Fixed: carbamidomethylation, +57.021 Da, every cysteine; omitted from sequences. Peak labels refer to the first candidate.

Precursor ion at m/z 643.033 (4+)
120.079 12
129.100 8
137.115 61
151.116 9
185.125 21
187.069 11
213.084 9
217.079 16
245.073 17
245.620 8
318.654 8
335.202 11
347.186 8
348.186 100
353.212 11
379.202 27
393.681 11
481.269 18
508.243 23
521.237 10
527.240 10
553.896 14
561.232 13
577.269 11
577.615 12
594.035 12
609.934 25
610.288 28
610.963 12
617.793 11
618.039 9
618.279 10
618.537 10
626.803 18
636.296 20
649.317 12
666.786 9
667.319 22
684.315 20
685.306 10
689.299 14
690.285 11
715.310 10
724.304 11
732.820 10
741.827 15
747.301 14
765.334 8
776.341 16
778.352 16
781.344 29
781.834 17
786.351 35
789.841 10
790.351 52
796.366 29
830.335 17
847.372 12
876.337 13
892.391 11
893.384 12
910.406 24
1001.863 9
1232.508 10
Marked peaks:
185.125 y1
348.186 y2
689.299 y5
786.351 y6
393.681 y6++
666.786 y11++
724.304 y12++
830.335 y14++
553.896 y14+++
353.212 b3
481.269 b4
667.319 b6
796.366 b7
910.406 b8
892.391 b16++
617.793 y11-H3PO4++
715.310 y12-H2O++
732.820 y13-H3PO4++
781.344 y14-H3PO4++
335.202 b3-H2O
649.317 b6-H2O
778.352 b7-H2O
893.384 b8-NH3
618.537 precursor-H3PO4++++
187.069 int. EG
213.084 int. PD
217.079 int. ED-CO
245.073 int. ED
781.834 y14-H3PO4++ 13C
Matches:
  R(+10)SVQEGENPDDGVR(+10)GS(ph)PPEDYR(+10) (95%)
Modified residues: a heavy SILAC label on R1, a heavy SILAC label on R14, phosphorylation on S16 and a heavy SILAC label on R22 | Chemical formula: C82[13C]18H156N21[15N]12O43P | Monoisotopic mass: 2568.1020 Da | Matched intensity: 49% | Taxon: Homo sapiens | Neutral mass: 2568.103 Da | Residues the ladder does not order: R1-V3, E5-G6, P9-D10, G12-S16, P18-D20

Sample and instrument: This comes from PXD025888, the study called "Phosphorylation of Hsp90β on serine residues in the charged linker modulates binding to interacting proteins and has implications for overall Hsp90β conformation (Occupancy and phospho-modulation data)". The sample was sourced from Homo sapiens. Analysis was carried out on Orbitrap Fusion.